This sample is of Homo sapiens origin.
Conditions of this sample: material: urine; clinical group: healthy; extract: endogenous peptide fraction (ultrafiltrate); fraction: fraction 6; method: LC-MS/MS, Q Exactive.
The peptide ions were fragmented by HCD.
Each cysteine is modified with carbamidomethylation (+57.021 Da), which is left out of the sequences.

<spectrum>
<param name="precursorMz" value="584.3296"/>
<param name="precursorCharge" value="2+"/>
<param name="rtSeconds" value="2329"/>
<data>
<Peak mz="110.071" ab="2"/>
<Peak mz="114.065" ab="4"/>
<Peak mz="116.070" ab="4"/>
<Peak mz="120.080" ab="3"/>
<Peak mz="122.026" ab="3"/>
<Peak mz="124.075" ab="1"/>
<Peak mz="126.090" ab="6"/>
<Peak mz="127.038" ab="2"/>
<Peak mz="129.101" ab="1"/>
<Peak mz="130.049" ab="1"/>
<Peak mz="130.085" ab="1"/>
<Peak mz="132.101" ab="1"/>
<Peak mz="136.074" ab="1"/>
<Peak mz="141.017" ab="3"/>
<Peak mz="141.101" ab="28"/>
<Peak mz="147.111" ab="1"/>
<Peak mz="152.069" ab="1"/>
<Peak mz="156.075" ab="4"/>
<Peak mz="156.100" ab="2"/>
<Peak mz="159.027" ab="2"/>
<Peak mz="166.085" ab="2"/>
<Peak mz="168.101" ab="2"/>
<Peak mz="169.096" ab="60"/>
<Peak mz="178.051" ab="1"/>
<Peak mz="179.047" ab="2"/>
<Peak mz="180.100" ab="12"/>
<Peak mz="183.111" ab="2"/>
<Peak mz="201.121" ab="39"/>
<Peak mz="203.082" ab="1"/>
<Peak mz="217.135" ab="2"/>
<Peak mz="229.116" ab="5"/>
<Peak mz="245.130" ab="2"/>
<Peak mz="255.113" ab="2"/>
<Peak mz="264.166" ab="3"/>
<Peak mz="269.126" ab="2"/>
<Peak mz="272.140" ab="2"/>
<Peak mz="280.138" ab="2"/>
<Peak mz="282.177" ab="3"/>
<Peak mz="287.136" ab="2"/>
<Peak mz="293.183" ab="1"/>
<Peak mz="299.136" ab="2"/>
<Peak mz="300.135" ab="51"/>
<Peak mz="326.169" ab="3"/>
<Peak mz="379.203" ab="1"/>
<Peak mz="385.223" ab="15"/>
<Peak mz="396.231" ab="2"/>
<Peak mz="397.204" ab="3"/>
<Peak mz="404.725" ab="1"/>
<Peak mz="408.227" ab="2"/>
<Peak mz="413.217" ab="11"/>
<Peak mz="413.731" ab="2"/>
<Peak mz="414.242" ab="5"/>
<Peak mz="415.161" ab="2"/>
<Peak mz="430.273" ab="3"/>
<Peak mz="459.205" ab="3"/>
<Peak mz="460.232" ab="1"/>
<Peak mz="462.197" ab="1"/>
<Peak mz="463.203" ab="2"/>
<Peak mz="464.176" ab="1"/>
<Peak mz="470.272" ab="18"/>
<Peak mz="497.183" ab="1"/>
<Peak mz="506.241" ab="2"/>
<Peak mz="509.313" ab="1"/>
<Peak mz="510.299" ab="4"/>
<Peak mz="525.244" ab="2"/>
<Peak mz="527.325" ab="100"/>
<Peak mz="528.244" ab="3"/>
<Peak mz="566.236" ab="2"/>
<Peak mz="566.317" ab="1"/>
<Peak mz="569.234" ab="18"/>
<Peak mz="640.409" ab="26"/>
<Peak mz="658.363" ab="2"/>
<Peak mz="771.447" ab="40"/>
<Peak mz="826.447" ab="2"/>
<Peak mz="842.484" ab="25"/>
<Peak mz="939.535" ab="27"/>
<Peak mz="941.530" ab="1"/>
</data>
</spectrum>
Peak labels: 132.101 -> y1, 141.101 -> int(PA-28), 169.096 -> int(PA), 201.121 -> a2, 203.082 -> int(AM), 217.135 -> int(ML-28), 229.116 -> b2, 245.130 -> int(ML), 264.166 -> y5(2+), 282.177 -> int(IPA), 300.135 -> int(PAM), 326.169 -> b3, 396.231 -> int(PAAR), 397.204 -> b4, 413.217 -> int(IPAM), 430.273 -> y4, 470.272 -> y9(2+), 510.299 -> y5-17, 527.325 -> y5, 528.244 -> b5, 640.409 -> y6, 771.447 -> y7, 842.484 -> y8, 939.535 -> y9
Best candidate: DIPAMLPAARL
Confidence in the match: 0.99
Calculated mass: 1166.6482 Da | Mass error: -3.0 ppm | From protein: Protein YIPF3 (YIPF3, Q9GZM5) | Protein positions: 321-331 | Organism: Homo sapiens | Measured neutral mass: 1166.645 Da